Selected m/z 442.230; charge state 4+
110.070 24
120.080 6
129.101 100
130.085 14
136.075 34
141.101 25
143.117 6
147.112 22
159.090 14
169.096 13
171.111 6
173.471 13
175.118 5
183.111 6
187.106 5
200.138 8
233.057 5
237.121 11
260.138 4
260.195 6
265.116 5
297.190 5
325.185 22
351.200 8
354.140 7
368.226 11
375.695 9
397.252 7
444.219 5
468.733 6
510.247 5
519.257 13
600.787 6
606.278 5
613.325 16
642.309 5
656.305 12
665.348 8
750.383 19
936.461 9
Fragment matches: {"147.112": "y1 +K", "260.195": "y2 +L", "397.252": "y3 +H", "613.325": "y5 +SE", "750.383": "y6 +H", "375.695": "y6++", "936.461": "y7 +W", "468.733": "y7++", "519.257": "y8++ +T", "600.787": "y9++ +Y", "200.138": "b2 +AK", "297.190": "b3 +P", "368.226": "b4 +A", "129.101": "y1-H2O", "130.085": "y1-NH3", "510.247": "y8-H2O++", "642.309": "y10-H2O++", "183.111": "b2-NH3", "351.200": "b4-NH3", "141.101": "internal-PA-CO", "169.096": "internal-PA", "237.121": "internal-TY-CO", "265.116": "internal-TY", "354.140": "internal-HSE", "110.070": "imm H", "136.075": "imm Y", "159.090": "imm W"}
Sequence: AKPAPTYTWHSEHLK
Confidence: confident
Other candidates: n/a
Formula: C82H120N22O22 | Monoisotopic mass: 1764.8948 Da | Matched intensity: 80% | Bond coverage: 11 of 14 | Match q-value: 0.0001 | Precursor neutral mass: 1764.891 Da | Order not shown by the fragments: A1-K2, P5-T6, S11-E12

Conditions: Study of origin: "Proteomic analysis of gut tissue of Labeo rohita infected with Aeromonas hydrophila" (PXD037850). This one is from Labeo rohita. Experimental condition: material: intestine tissue; treatment: vehicle (PBS injection); time: 48 hours post infection. The digesting enzyme was trypsin. The fragmentation method was HCD, and the measurements were made on Orbitrap Fusion.